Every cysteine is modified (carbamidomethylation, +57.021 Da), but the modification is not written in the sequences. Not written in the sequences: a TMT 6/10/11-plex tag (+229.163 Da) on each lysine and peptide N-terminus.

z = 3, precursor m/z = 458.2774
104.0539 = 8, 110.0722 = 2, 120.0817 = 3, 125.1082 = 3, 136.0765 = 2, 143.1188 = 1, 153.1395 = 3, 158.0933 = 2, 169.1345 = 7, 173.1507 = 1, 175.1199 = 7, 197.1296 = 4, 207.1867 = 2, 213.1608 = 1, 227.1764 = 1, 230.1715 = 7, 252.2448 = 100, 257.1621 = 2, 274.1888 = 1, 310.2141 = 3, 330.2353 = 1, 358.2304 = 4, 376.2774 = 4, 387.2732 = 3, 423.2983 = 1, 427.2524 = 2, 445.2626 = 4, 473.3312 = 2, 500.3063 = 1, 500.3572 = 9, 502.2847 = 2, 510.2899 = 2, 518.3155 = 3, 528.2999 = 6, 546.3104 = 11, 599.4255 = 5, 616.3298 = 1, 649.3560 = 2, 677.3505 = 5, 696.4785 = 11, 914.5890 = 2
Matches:
1. QSTMPVLLVR (0.99)
PTMs: only the fixed ones
Calculated mass: 1371.8111 Da
Share of listed intensity explained: 40%
Species: Cupriavidus necator
Observed mass: 1371.810 Da
Residues whose order the peaks leave open: none
Annotation:
mz,ion
175.12,y1 +R
274.19,y2 +V
387.27,y3 +L
500.36,y4 +L
599.43,y5 +V
696.48,y6 +P
358.23,b1 +Q
445.26,b2 +S
546.31,b3 +T
677.35,b4 +M
158.09,y1-NH3
257.16,y2-NH3
427.25,b2-H2O
528.30,b3-H2O
330.24,a1
518.32,a3
649.36,a4
310.21,PVL internal
423.30,PVLL internal
104.05,imm. M
230.17,whole tag

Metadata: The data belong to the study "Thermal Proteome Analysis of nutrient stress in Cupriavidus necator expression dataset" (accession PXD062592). The sample material stems from Cupriavidus necator H16. Recorded for this sample: strain: H16; material: cells. Protease used: trypsin. Acquisition was done on Q Exactive. The software merged each recognised isotope cluster into one peak at charge 1.